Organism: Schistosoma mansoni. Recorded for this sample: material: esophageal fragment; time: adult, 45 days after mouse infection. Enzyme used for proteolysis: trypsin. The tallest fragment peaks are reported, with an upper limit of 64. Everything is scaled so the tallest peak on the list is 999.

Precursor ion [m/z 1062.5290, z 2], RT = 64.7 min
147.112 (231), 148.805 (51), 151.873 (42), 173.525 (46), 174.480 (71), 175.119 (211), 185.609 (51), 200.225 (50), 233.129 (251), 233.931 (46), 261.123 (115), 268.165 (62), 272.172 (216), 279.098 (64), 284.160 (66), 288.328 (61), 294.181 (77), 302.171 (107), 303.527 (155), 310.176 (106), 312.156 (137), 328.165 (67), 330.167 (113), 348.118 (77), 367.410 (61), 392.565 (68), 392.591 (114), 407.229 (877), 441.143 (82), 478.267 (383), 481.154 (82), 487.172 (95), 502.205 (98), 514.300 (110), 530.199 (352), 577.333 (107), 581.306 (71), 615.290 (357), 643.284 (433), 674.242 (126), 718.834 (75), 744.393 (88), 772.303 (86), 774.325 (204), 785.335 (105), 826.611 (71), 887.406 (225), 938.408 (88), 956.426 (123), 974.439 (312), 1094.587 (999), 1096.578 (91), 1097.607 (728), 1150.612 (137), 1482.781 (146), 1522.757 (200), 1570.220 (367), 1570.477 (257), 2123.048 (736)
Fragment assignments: 147.112 y1, 310.176 y2, 407.229 y3, 478.267 y4, 577.333 y5, 1150.612 y10, 530.199 b5, 643.284 b6, 774.325 b7, 887.406 b8, 974.439 b9, 956.426 b9-H2O, 502.205 a5, 615.290 a6, 268.165 VAP internal, 312.156 TVE-H2O internal, 330.167 TVE internal
First choice: YGGDHIMLSPFTVEVAPYK [0.99]
Modifications: none; Chemical formula: C99H146N22O28S; Theoretical neutral mass: 2123.0398 Da; Error: +1.7 ppm; Matched intensity: 39%; Cleavages seen: 10 of 18; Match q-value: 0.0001; Neutral mass: 2123.043 Da